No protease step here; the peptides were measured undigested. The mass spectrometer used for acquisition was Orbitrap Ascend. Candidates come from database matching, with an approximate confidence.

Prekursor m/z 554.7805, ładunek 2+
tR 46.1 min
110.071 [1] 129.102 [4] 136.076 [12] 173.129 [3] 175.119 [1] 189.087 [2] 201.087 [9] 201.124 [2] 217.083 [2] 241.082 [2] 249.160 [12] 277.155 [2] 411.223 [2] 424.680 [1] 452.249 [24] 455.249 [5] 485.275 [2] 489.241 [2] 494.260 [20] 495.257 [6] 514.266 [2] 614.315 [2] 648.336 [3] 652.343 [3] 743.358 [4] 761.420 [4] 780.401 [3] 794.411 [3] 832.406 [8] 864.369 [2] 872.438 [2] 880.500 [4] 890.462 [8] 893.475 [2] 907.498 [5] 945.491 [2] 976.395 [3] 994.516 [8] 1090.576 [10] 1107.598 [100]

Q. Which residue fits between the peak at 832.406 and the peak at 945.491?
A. The distance between the peaks is 113.085, which fits the residue mass of leucine or isoleucine (L/I), 113.084.

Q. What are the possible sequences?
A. YLNKEIEEA (almost certain)

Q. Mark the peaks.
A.
m/z 136.076: immonium Y
m/z 201.087: y2-H2O
m/z 249.160: a2
m/z 277.155: b2
m/z 485.275: internal LNKE
m/z 648.336: b5
m/z 761.420: b6
m/z 832.406: y7
m/z 890.462: b7
m/z 945.491: y8

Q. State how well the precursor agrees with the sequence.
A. Against the calculated m/z of 554.7797, the error is +1.5 ppm.

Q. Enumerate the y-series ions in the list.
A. y7 and y8.